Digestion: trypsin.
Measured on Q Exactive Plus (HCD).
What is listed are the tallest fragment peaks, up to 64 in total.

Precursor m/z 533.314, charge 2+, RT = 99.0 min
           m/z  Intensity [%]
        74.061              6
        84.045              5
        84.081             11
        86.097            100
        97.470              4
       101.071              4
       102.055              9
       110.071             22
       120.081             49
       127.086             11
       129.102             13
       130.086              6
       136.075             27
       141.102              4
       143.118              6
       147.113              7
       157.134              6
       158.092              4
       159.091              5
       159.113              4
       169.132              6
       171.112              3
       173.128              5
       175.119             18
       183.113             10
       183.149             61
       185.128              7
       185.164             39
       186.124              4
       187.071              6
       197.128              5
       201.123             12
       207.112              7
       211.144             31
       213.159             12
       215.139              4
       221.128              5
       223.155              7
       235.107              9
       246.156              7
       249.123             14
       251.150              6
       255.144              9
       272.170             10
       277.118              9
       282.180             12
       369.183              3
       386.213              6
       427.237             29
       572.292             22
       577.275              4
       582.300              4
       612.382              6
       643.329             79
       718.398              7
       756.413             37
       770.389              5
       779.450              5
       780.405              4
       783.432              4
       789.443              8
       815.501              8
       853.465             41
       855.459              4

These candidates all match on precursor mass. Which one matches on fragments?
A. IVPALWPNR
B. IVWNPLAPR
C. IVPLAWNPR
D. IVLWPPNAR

Choice C (IVPLAWNPR).

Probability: 99%
Labelled peaks: y1 at 175.119 | y2 at 272.170 | y3 at 386.213 | y4 at 572.292 | y5 at 643.329 | y6 at 756.413 | y7 at 853.465 | y7++ at 427.237 | b2 at 213.159 | y1-NH3 at 158.092 | y2-NH3 at 255.144 | y3-NH3 at 369.183 | a2 at 185.164 | internal-LA-CO at 157.134 | internal-VP-CO at 169.132 | internal-PL-CO at 183.149 | internal-LA at 185.128 | internal-VP at 197.128 | internal-PL at 211.144 | internal-PLA at 282.180 | internal-PLAWN at 582.300 | imm L/I at 86.097 | imm W at 159.091